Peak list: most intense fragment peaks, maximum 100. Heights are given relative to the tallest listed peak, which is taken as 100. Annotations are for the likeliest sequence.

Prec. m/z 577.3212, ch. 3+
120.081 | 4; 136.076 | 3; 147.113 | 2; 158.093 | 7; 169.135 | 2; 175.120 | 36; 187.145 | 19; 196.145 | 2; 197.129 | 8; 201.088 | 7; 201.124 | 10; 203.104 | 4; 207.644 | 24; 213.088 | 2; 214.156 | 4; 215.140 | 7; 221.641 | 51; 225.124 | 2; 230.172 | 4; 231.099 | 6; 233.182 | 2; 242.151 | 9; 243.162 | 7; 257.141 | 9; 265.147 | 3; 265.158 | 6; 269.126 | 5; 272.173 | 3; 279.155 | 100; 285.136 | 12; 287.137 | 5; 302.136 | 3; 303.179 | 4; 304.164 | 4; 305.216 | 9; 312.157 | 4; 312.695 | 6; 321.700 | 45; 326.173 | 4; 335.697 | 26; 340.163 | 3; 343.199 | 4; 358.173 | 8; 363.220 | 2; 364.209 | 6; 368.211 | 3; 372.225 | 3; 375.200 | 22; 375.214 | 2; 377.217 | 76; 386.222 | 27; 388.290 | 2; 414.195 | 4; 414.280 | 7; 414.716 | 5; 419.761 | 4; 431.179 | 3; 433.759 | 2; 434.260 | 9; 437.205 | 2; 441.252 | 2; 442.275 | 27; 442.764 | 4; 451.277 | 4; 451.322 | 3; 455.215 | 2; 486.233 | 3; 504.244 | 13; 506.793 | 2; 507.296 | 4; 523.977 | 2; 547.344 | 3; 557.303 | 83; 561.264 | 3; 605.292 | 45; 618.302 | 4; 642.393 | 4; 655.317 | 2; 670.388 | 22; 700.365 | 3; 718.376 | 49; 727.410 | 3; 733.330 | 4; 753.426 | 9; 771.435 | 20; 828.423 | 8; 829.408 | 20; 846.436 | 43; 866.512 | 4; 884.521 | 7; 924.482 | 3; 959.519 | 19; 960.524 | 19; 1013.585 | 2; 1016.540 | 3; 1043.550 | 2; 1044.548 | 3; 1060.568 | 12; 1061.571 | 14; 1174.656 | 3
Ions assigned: 175.12 y1+ +R | 304.16 y2+ +E | 375.20 y3+ +A | 504.24 y4+ +E | 605.29 y5+ +T | 718.38 y6+ +L | 846.44 y7+ +Q | 959.52 y8+ +L | 1060.57 y9+ +T | 442.28 b1+ +[+304.2071]-H | 221.64 b1++ | 557.30 b2+ +D | 279.16 b2++ | 670.39 b3+ +I | 335.70 b3++ | 771.44 b4+ +T | 386.22 b4++ | 884.52 b5+ +L | 442.76 b5++ | 506.79 b6++ +Q | 158.09 y1-NH3+ | 287.14 y2-NH3+ | 358.17 y3-NH3+ | 486.23 y4-H2O+ | 700.37 y6-H2O+ | 828.42 y7-H2O+ | 829.41 y7-NH3+ | 414.72 y7-H2O++ | 1043.55 y9-NH3+ | 753.43 b4-H2O+ | 377.22 b4-H2O++ | 866.51 b5-H2O+ | 433.76 b5-H2O++ | 414.28 a1+ | 642.39 a3+ | 187.15 internal IT-CO | 197.13 internal IT-H2O | 201.09 internal EA | 203.10 internal TE-CO | 213.09 internal TE-H2O | 214.16 internal LQ-CO | 215.14 internal IT | 231.10 internal TE | 242.15 internal LQ | 302.14 internal TEA | 343.20 internal TLQ | 431.18 internal TEAE | 305.22 intact tag | 960.52 y8+ isotope | 1061.57 y9+ isotope
Sequences that fit: {"[+304.2071]-HDITLQLTEAER": "99%"}
Chemical formula: C68[13C]7H125N19[15N]2O25
Error: +5.0 ppm
Share of listed intensity explained: 78%
Bond coverage: 11 of 11
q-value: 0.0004
Residues whose order the peaks leave open: none

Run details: The sample derives from Mus musculus. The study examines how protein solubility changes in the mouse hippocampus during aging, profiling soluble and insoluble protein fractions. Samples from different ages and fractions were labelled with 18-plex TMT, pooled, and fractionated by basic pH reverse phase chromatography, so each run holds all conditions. The sample: run type: fraction series; material: hippocampus; fraction: 34. For digestion, trypsin was used. Acquisition details: instrument Orbitrap Exploris 480, fragmentation HCD.